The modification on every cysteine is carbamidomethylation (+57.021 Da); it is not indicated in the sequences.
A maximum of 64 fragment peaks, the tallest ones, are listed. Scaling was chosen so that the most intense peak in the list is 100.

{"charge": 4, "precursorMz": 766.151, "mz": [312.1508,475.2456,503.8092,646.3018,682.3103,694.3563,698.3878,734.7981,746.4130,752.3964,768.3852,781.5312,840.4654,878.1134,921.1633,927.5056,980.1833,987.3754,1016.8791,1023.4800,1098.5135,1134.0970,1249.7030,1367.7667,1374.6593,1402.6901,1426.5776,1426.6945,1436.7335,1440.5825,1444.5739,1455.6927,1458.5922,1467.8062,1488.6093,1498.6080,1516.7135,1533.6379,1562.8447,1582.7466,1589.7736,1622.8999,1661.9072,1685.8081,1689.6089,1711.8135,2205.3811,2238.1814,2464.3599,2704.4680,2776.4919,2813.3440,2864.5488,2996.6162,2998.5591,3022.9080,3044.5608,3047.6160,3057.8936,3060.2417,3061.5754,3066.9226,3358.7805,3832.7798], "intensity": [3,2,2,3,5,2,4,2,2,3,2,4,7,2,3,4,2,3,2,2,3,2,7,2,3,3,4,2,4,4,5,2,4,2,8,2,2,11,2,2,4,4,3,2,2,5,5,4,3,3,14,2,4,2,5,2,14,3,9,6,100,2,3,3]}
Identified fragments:
* 682.3103 = y5
* 781.5312 = b7
* 698.3878 = b12++
* 1622.8999 = b14 +LN
* 840.4654 = b15++ +G
* 1134.0970 = b20++
* 746.4130 = b13-NH3++
* 1661.9072 = b15-H2O
* 3061.5754 = prec
Peptide candidates:
1) RILVLVSHSQDFLNGVCTNIIHM[Oxidation]HNK - 60%
2) something else - 40%

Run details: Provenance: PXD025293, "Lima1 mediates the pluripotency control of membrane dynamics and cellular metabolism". Source organism: Mus musculus. The sample: treatment: proximity-dependent biotinylation of Lima1 interactors; extract: anti-biotin antibody enrichment of biotinylated peptides. Proteins were cut into peptides with trypsin. MS instrument: timsTOF Pro. Fragment peaks have been charge-reduced to 1+ wherever their charge could be determined.